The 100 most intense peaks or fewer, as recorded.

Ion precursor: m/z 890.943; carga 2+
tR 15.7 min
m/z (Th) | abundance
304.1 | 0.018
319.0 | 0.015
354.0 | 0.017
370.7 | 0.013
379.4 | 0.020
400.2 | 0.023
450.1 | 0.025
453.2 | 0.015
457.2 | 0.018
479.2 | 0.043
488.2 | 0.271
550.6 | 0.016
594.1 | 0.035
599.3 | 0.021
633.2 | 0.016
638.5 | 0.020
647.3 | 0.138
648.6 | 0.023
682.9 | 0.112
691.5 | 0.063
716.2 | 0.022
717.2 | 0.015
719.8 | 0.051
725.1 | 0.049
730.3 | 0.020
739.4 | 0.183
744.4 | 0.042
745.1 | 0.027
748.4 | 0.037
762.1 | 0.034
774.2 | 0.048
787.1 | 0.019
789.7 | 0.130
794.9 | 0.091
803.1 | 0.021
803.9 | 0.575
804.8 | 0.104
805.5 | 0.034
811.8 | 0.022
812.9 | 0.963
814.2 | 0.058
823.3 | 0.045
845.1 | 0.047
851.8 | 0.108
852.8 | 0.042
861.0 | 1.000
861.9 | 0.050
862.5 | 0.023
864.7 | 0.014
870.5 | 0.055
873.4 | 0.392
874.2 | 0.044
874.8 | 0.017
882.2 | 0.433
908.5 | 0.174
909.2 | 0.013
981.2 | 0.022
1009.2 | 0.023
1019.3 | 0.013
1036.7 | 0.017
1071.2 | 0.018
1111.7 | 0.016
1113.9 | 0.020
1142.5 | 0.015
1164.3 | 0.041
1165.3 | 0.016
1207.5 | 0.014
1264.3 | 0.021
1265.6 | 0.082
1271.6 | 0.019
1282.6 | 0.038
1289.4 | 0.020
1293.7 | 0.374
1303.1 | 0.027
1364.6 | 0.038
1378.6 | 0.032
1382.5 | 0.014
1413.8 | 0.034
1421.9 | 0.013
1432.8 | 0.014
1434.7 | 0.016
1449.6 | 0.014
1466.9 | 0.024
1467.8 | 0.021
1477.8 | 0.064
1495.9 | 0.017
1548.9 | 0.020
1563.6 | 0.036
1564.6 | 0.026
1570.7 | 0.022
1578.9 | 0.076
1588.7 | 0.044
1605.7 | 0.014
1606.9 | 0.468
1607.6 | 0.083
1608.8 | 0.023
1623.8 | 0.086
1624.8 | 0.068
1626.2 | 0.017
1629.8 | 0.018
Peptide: (+229.16)-IGGHGAEYGAEALER with a sodium ion in place of a proton (+21.982 Da) (unlocalised)
Certainty: probable
Other candidates: -
Precursor neutral mass: 1779.871 Da
Annotated peaks:
mz,ion
488.2,y4
908.5,y8
691.5,y13++
873.4,b7
1293.7,b11
647.3,b11++
1477.8,b13
739.4,b13++
1606.9,b14
803.9,b14++
1588.7,b14-H2O
794.9,b14-H2O++
1265.6,a11
1578.9,a14
882.2,prec-H2O++

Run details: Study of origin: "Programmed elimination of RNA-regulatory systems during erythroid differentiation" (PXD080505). Species in the dataset: Homo sapiens and Mus musculus. The digestion used trypsin. Peptides were fragmented with CID. MS2 resolution: low (0.5 m/z tolerance).